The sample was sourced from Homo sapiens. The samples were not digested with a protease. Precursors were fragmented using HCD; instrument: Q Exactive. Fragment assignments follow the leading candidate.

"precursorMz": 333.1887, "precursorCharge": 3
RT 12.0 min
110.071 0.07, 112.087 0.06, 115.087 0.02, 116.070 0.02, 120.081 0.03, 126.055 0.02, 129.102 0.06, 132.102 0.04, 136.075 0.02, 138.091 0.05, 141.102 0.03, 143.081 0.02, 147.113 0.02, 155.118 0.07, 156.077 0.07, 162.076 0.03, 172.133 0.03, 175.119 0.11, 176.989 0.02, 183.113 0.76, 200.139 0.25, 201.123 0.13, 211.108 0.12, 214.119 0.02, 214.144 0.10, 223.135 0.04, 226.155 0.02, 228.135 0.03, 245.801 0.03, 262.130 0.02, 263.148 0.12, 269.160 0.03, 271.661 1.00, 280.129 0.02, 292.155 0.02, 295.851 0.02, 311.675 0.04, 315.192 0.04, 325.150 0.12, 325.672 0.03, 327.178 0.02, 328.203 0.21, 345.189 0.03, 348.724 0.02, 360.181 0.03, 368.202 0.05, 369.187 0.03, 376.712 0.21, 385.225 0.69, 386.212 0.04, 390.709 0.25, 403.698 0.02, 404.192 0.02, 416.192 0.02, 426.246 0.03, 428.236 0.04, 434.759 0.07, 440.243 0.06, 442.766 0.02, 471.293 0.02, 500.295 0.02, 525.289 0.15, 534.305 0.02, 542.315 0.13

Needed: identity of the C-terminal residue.
Arginine, i.e. R.

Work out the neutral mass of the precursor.
In daltons, 996.544, from (m/z − 1.00728) × 3.

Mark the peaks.
175.119	y1
223.135	y3^2
542.315	y4
271.661	y4^2
328.203	y5^2
385.225	y6^2
434.759	y7^2
428.236	y3-NH3
525.289	y4-NH3
263.148	y4-NH3^2
376.712	y6-NH3^2
426.246	y7-NH3^2
211.108	b2-H2O
325.150	b3-H2O
201.123	a2
200.139	internal NI-CO
214.119	internal VN
228.135	internal NI
368.202	internal PNR
112.087	immonium R-NH3

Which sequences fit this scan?
EVNIPNRR
Probability correct: 99%

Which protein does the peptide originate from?
Methionine adenosyltransferase 2 subunit beta (MAT2B, Q9NZL9), residues 23 to 30.

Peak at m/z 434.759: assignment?
m/z 434.759 is y7^2: the last 7 residues (VNIPNRR), charge 2+.

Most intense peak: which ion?
m/z 271.661 is due to y4^2, that is, the last 4 residues (PNRR), charge 2+.